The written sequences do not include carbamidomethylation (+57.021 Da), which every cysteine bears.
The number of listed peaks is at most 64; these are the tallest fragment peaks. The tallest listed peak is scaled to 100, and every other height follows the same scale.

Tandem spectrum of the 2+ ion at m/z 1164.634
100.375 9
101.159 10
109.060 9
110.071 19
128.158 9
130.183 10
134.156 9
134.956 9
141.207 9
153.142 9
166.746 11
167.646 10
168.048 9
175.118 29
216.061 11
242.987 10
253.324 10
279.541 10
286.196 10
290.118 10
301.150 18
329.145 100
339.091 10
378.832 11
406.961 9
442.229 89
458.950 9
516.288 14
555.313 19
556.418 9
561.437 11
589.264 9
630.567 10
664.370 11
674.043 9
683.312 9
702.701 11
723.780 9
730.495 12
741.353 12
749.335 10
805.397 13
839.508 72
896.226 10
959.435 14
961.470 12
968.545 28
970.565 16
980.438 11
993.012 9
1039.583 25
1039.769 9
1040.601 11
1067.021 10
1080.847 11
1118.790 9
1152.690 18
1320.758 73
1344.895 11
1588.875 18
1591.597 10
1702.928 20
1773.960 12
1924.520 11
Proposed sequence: (+43.01)-DGILIAGGPGNPALAEPLIQNVR, secure, 99%
Calculated mass: 2327.2597 Da; Explained intensity: 50%; Cleavages seen: 12 of 22; Protein match: Carbamoyl-phosphate synthase [ammonia], mitochondrial (CPS1, P31327); Taxon: Homo sapiens
Assigned peaks: 175.118 = y1, 216.061 = b2, 301.150 = a3, 329.145 = b3, 442.229 = b4, 516.288 = y4, 555.313 = b5, 839.508 = y7, 968.545 = y8, 1039.583 = y9, 1320.758 = y12, 1588.875 = y15, 1702.928 = y17, 1773.960 = y18

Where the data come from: Biological source: Homo sapiens. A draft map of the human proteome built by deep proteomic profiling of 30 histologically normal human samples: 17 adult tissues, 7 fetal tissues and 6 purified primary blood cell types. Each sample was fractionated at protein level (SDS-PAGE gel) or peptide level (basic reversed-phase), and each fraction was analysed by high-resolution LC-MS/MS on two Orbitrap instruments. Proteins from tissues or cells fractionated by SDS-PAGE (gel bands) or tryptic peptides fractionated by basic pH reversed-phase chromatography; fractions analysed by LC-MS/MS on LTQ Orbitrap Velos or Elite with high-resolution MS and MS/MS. Sample details: clinical group: histologically normal; time: adult; material: liver; extract: basic reversed-phase peptide fractionation; method: basic reversed-phase fractionation, LTQ Orbitrap Velos; fraction: 17. Fragmented using HCD.